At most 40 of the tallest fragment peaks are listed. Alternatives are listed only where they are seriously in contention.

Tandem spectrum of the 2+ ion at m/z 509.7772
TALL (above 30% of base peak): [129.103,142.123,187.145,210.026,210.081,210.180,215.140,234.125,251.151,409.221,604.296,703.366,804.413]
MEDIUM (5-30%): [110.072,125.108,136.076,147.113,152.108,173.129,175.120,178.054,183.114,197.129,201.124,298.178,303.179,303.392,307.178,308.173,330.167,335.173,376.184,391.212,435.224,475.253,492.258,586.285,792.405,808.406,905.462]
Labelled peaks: 147.113: y1 +K, 376.184: y3 +ND, 475.253: y4 +V, 604.296: y5 +E, 703.366: y6 +V, 804.413: y7 +T, 905.462: y8 +T, 215.140: b2 +LT, 129.103: y1-18, 586.285: y5-18, 197.129: b2-18, 298.178: b3-18, 187.145: a2, 330.167: internal TVE
Top hit: LTTVEVNDK
Confidence in the match: 99%
Chemical formula: C43H75N11O17; Precursor error: +5.5 ppm; Explained intensity: 43%; Cleavages seen: 7 of 8; Species: Drosophila melanogaster; Precursor neutral mass: 1017.540 Da

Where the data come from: Sample source (organism): Drosophila melanogaster. For digestion, trypsin was used. How were the ions fragmented? By HCD.